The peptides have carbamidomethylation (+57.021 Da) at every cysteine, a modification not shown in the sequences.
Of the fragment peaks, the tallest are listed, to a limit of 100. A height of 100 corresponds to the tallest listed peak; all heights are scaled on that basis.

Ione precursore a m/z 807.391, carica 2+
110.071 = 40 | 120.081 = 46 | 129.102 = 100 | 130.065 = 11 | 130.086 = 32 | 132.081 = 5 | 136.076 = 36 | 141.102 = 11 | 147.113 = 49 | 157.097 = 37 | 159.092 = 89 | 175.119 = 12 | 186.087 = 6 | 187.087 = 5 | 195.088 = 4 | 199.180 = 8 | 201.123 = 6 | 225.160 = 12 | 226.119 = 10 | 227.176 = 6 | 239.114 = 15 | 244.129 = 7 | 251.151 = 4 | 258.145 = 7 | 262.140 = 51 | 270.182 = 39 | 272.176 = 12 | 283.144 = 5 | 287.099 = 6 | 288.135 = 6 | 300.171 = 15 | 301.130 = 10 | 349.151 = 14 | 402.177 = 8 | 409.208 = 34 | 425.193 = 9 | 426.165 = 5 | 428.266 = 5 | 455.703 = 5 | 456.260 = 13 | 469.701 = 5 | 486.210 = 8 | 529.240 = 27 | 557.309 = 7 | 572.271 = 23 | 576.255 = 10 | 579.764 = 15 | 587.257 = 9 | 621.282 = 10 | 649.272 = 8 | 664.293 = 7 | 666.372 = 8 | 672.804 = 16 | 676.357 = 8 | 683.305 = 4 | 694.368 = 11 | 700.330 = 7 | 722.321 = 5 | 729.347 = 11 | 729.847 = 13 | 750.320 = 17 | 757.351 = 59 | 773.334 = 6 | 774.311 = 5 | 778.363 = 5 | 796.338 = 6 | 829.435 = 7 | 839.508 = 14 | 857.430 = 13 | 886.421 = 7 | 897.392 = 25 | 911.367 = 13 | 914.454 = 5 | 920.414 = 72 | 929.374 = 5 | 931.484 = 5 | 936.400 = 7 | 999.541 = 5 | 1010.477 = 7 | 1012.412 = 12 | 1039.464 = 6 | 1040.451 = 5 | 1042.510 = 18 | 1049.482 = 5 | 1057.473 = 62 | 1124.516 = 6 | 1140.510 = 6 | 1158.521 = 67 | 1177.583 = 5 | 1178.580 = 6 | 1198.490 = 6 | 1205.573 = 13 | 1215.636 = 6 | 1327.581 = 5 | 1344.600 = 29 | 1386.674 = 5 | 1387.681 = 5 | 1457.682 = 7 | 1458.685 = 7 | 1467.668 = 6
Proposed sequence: GVLWTHYGQYFDK (confidence 99%)
Mods: none
Chemical formula: C78H104N18O20
Theoretical neutral mass: 1612.7674 Da
Bonds covered: 11 of 12
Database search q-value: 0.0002
Measured neutral mass: 1612.767 Da
Order not shown by the fragments: G1-V2
Ions assigned: y1 = 147.113 | y2 = 262.140 | y3 = 409.208 | y4 = 572.271 | y5 = 700.330 | y6 = 757.351 | y7 = 920.414 | y8 = 1057.473 | y8++ = 529.240 | y9 = 1158.521 | y9++ = 579.764 | y10 = 1344.600 | y10++ = 672.804 | y11 = 1457.682 | y11++ = 729.347 | b2 = 157.097 | b3 = 270.182 | b4 = 456.260 | b5 = 557.309 | b6 = 694.368 | b7 = 857.430 | b8 = 914.454 | b9 = 1042.510 | b10 = 1205.573 | b12 = 1467.668 | y1-NH3 = 130.086 | y2-H2O = 244.129 | y5-NH3 = 683.305 | y8-H2O = 1039.464 | y8-NH3 = 1040.451 | y9-H2O = 1140.510 | y10-NH3 = 1327.581 | y10-NH3++ = 664.293 | b6-H2O = 676.357 | a2 = 129.102 | a4 = 428.266 | a6 = 666.372 | a7 = 829.435 | a10 = 1177.583 | GQ internal = 186.087 | TH internal = 239.114 | LW-CO internal = 272.176 | WT internal = 288.135 | LW internal = 300.171 | HY internal = 301.130 | YGQ internal = 349.151 | THY internal = 402.177 | WTH internal = 425.193 | YFD internal = 426.165 | HYGQ internal = 486.210 | Imm-H = 110.071 | Imm-F = 120.081 | Imm-Y = 136.076 | Imm-W = 159.092 | y11++ 13C = 729.847 | a10 13C = 1178.580 | y11 13C = 1458.685
Probably co-isolated: VAEHFGHCVNFNIFETEESR, 3+, precursor 808.03. Ions: y1 = 175.119 | y5 = 621.282 | b7 = 778.363 | y7 = 897.392 | y8 = 1010.477 | y9 = 1124.516

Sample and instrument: Proteins were cut into peptides with trypsin. Tandem mass spectra were obtained on Orbitrap Exploris 480 by means of HCD fragmentation.